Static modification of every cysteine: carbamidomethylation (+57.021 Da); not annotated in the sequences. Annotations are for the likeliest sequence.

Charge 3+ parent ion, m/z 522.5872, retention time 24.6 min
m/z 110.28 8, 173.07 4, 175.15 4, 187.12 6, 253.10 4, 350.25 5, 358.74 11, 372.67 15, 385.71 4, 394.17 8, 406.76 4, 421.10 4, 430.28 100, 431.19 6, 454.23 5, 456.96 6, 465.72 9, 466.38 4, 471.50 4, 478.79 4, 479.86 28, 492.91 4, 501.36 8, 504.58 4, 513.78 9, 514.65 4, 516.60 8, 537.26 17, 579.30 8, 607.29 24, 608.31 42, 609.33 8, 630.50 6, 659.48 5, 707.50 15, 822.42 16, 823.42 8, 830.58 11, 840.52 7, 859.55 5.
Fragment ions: y1 at 175.15 | b6(2+) at 372.67 | b7(2+) at 430.28 | b8(2+) at 479.86 | prec-18(3+) at 516.60 | y5 at 537.26 | b11(2+) or a5 at 579.30 | b5 at 607.29 | y6 at 608.31 | y6 iso1 at 609.33 | y7 at 707.50 | y8 at 822.42 | y8 iso1 at 823.42
Call: RGETYHDVAGASFR (prob. 0.99)
PTMs: none
Calculated monoisotopic mass: 1564.7383 Da
Share of listed intensity explained: 65%
Backbone bonds with an ion: 6 of 13
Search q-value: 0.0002
Order not fixed by the main ion series: R1-Y5, G10-F13

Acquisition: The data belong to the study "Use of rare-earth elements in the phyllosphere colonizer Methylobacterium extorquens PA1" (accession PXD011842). The sample originates from Methylorubrum extorquens PA1. Recorded for this sample: strain: PA1; material: bacterial cells. For digestion, trypsin was used. Spectra were recorded on Orbitrap Fusion using HCD fragmentation. Fragment m/z values are accurate only to about 0.5.